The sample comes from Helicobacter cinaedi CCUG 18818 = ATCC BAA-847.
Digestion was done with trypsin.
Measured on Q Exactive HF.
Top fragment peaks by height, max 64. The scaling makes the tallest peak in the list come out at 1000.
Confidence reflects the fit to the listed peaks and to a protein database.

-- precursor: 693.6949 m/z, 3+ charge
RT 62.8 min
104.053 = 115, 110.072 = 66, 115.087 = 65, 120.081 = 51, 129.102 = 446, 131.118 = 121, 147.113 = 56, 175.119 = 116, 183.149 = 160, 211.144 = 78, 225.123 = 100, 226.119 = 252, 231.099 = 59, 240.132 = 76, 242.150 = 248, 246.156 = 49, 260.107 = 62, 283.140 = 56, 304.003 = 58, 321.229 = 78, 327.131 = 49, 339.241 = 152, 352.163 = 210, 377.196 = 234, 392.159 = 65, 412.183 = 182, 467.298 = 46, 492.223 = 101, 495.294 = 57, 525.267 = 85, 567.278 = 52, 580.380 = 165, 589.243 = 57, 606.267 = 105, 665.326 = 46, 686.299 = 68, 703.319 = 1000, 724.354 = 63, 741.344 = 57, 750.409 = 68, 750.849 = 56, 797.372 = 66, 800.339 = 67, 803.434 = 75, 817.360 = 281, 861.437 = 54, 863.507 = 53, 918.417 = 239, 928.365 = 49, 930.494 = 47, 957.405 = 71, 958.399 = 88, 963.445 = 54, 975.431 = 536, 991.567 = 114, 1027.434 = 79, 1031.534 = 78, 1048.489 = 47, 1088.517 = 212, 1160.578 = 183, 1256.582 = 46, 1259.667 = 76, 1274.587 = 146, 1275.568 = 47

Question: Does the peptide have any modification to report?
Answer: No modification to report.

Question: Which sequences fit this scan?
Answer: LQKPIPQGELGTNPNDMAR (confident)

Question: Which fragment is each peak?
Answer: y1 at 175.119, y2 at 246.156, y3 at 377.196, y4 at 492.223, y5 at 606.267, y6 at 703.319, y6^2 at 352.163, y7 at 817.360, y8 at 918.417, y9 at 975.431, y10 at 1088.517, y12 at 1274.587, b2 at 242.150, b4 at 467.298, b5 at 580.380, y5-NH3 at 589.243, y6-NH3 at 686.299, y7-NH3 at 800.339, y9-NH3 at 958.399, y14-H2O^2 at 741.344, b2-NH3 at 225.123, int(PI-CO) at 183.149, int(PI) at 211.144, int(PQ) at 226.119, int(PQG) at 283.140, int(PND) at 327.131, int(KPI) at 339.241, int(PQGE) at 412.183, int(PQGEL) at 525.267, immonium M at 104.053

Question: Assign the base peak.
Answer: m/z 703.319 = y6; the last 6 residues (PNDMAR), charge 1+.

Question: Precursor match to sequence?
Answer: With a calculated m/z of 693.6932, the error comes to +2.4 ppm.